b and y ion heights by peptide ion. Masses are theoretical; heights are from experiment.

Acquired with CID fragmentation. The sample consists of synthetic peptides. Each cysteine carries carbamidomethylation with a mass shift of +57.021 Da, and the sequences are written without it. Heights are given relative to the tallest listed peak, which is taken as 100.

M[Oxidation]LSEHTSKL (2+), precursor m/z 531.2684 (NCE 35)
260.1969;11% [y(2)]
261.1267;34% [b(2)]
293.1714;1% [y(5)(2+)]
347.2289;15% [y(3)]
348.1588;10% [b(3)]
357.6927;1% [y(6)(2+)]
358.1576;1% [b(6)(2+)]
401.2087;9% [y(7)(2+)]
448.2766;29% [y(4)]
457.7507;12% [y(8)(2+)]
465.7211;100% [b(8)(2+)]
477.2014;19% [b(4)]
585.3355;22% [y(5)]
614.2603;19% [b(5)]
714.3781;14% [y(6)]
715.3079;24% [b(6)]
801.4101;81% [y(7)]
802.3400;54% [b(7)]
914.4942;5% [y(8)]
930.4349;4% [b(8)]

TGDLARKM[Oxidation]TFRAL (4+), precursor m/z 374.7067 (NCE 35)
132.1019;1% [y(1)]
159.0764;1% [b(2)]
180.1237;1% [y(3)(2+)]
203.1390;1% [y(2)]
248.1451;1% [b(7)(3+)]
253.6579;1% [y(4)(2+)]
274.1034;1% [b(3)]
297.1569;1% [b(8)(3+)]
304.1818;1% [y(5)(2+)]
330.8394;1% [b(9)(3+)]
346.8674;4% [y(8)(3+)]
359.2401;12% [y(3)]
370.5464;1% [y(9)(3+)]
371.7140;1% [b(7)(2+)]
377.6995;1% [y(6)(2+)]
387.1874;1% [b(4)]
408.2411;12% [y(10)(3+)]
431.8959;1% [b(11)(3+)]
441.7469;1% [y(7)(2+)]
446.5835;21% [y(11)(3+)]
455.5750;1% [b(12)(3+)]
458.2245;1% [b(5)]
465.5906;100% [y(12)(3+)]
495.7555;1% [b(9)(2+)]
506.3085;1% [y(4)]
519.7975;1% [y(8)(2+)]
555.3160;3% [y(9)(2+)]
569.2897;1% [b(10)(2+)]
607.3562;1% [y(5)]
611.8581;1% [y(10)(2+)]
669.3715;1% [y(11)(2+)]
742.4206;1% [b(7)]
754.3916;1% [y(6)]
882.4866;1% [y(7)]

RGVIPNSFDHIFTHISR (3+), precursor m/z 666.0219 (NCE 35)
188.1212;1% [y(3)(2+)]
214.1299;1% [b(2)]
262.1510;9% [y(2)]
262.1712;9% [b(5)(2+)]
307.1745;3% [y(5)(2+)]
313.1983;2% [b(3)]
319.1927;2% [b(6)(2+)]
375.2350;8% [y(3)]
426.2823;17% [b(4)]
436.2429;5% [b(8)(2+)]
437.2507;4% [y(7)(2+)]
505.7802;49% [y(8)(2+)]
512.2939;15% [y(4)]
523.3351;4% [b(5)]
562.2858;88% [b(10)(2+)]
563.2936;31% [y(9)(2+)]
613.3416;26% [y(5)]
618.8278;40% [b(11)(2+)]
636.8278;17% [y(10)(2+)]
637.3780;17% [b(6)]
680.3439;7% [y(11)(2+)]
692.3621;12% [b(12)(2+)]
724.4100;10% [b(7)]
760.4100;100% [y(6)]
785.8917;10% [y(13)(2+)]
811.4153;21% [b(14)(2+)]
842.4337;8% [y(14)(2+)]
867.9573;17% [b(15)(2+)]
871.4785;21% [b(8)]
873.4941;34% [y(7)]
891.9680;8% [y(15)(2+)]
911.4734;10% [b(16)(2+)]
920.4786;7% [y(16)(2+)]
986.5054;40% [b(9)]
1010.5530;10% [y(8)]
1123.5643;6% [b(10)]
1125.5800;4% [y(9)]
1236.6484;1% [b(11)]
1272.6484;1% [y(10)]
1359.6804;1% [y(11)]
1383.7168;1% [b(12)]

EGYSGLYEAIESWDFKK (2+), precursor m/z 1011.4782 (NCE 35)
350.1347;2% [b(3)]
422.2762;23% [y(3)]
437.1667;1% [b(4)]
494.1881;2% [b(5)]
537.3031;19% [y(4)]
562.2928;5% [y(9)(2+)]
607.2722;7% [b(6)]
626.8140;1% [y(10)(2+)]
708.3457;6% [y(11)(2+)]
723.3824;18% [y(5)]
764.8878;5% [y(12)(2+)]
770.3356;7% [b(7)]
793.3985;15% [y(13)(2+)]
810.4145;73% [y(6)]
836.9145;21% [y(14)(2+)]
899.3781;9% [b(8)]
918.4462;10% [y(15)(2+)]
938.4254;2% [b(16)(2+)]
939.4570;84% [y(7)]
946.9569;29% [y(16)(2+)]
970.4153;14% [b(9)]
1052.5411;55% [y(8)]
1083.4993;17% [b(10)]
1123.5782;85% [y(9)]
1212.5419;15% [b(11)]
1252.6208;82% [y(10)]
1299.5740;5% [b(12)]
1415.6842;100% [y(11)]
1485.6532;3% [b(13)]
1528.7682;11% [y(12)]
1585.7897;13% [y(13)]
1600.6802;10% [b(14)]
1672.8217;6% [y(14)]
1747.7487;3% [b(15)]
1835.8850;1% [y(15)]
1875.8436;4% [b(16)]
1892.9065;1% [y(16)]

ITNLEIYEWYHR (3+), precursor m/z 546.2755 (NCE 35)
175.1190;1% [y(1)]
215.1390;6% [b(2)]
238.1242;1% [y(3)(2+)]
312.1779;1% [y(2)]
329.1819;1% [b(3)]
331.1639;1% [y(4)(2+)]
395.6852;1% [y(5)(2+)]
442.2660;2% [b(4)]
475.2412;2% [y(3)]
477.2169;2% [y(6)(2+)]
533.7589;4% [y(7)(2+)]
571.3086;1% [b(5)]
598.2802;8% [y(8)(2+)]
654.8222;10% [y(9)(2+)]
661.3205;3% [y(4)]
684.3926;1% [b(6)]
711.8437;100% [y(10)(2+)]
731.8537;1% [b(11)(2+)]
762.3675;55% [y(11)(2+)]
790.3631;1% [y(5)]
847.4560;1% [b(7)]
953.4265;1% [y(6)]
976.4986;1% [b(8)]
1066.5105;1% [y(7)]
1162.5779;1% [b(9)]
1195.5531;1% [y(8)]
1308.6372;1% [y(9)]

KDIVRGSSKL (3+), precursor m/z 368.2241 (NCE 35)
132.1019;8% [y(1)]
174.1181;1% [y(3)(2+)]
179.1103;1% [b(3)(2+)]
217.6341;1% [y(4)(2+)]
244.1292;1% [b(2)]
246.1448;1% [y(5)(2+)]
260.1969;1% [y(2)]
306.6950;2% [b(5)(2+)]
324.1954;3% [y(6)(2+)]
335.2057;1% [b(6)(2+)]
347.2289;4% [y(3)]
357.2133;56% [b(3)]
373.7296;3% [y(7)(2+)]
378.7218;1% [b(7)(2+)]
422.2378;5% [b(8)(2+)]
430.2716;26% [y(8)(2+)]
434.2609;1% [y(4)]
456.2816;1% [b(4)]
487.7851;100% [y(9)(2+)]
491.2824;1% [y(5)]
612.3828;1% [b(5)]
647.3835;1% [y(6)]
669.4042;1% [b(6)]
746.4519;1% [y(7)]
756.4363;1% [b(7)]
843.4683;3% [b(8)]

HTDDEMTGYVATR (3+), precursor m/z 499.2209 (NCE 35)
175.1190;6% [y(1)]
223.6397;2% [y(4)(2+)]
235.0875;9% [b(4)(2+)]
239.1139;2% [b(2)]
276.1666;23% [y(2)]
305.1714;8% [y(5)(2+)]
333.6821;12% [y(6)(2+)]
347.2037;79% [y(3)]
354.1408;35% [b(3)]
365.1291;10% [b(6)(2+)]
384.2060;33% [y(7)(2+)]
415.6529;49% [b(7)(2+)]
444.1636;14% [b(8)(2+)]
446.2722;44% [y(4)]
469.1678;11% [b(4)]
514.2475;6% [y(9)(2+)]
525.6953;48% [b(9)(2+)]
571.7610;2% [y(10)(2+)]
575.2295;100% [b(10)(2+)]
598.2103;27% [b(5)]
609.3355;26% [y(5)]
610.7480;49% [b(11)(2+)]
629.2744;4% [y(11)(2+)]
661.2719;8% [b(12)(2+)]
666.3569;34% [y(6)]
679.7983;2% [y(12)(2+)]
729.2509;19% [b(6)]
767.4046;8% [y(7)]
830.2985;9% [b(7)]
887.3199;26% [b(8)]
898.4451;3% [y(8)]
1050.3833;8% [b(9)]

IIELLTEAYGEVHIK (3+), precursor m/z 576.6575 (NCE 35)
199.1315;6% [y(3)(2+)]
227.1754;6% [b(2)]
260.1969;1% [y(2)]
313.1870;1% [y(5)(2+)]
341.6978;1% [y(6)(2+)]
356.2180;2% [b(3)]
397.2558;1% [y(3)]
423.2294;1% [y(7)(2+)]
458.7480;1% [y(8)(2+)]
469.3021;1% [b(4)]
496.3242;1% [y(4)]
523.2693;1% [y(9)(2+)]
582.3861;1% [b(5)]
625.3668;1% [y(5)]
630.3351;5% [y(11)(2+)]
682.3882;2% [y(6)]
683.4338;1% [b(6)]
686.8772;5% [y(12)(2+)]
734.8878;1% [b(13)(2+)]
751.3985;100% [y(13)(2+)]
807.9405;10% [y(14)(2+)]
812.4764;1% [b(7)]
845.4516;1% [y(7)]
883.5135;1% [b(8)]
916.4887;1% [y(8)]
1045.5312;1% [y(9)]
1046.5768;1% [b(9)]
1103.5983;1% [b(10)]
1146.5790;1% [y(10)]
1232.6409;1% [b(11)]
1259.6631;1% [y(11)]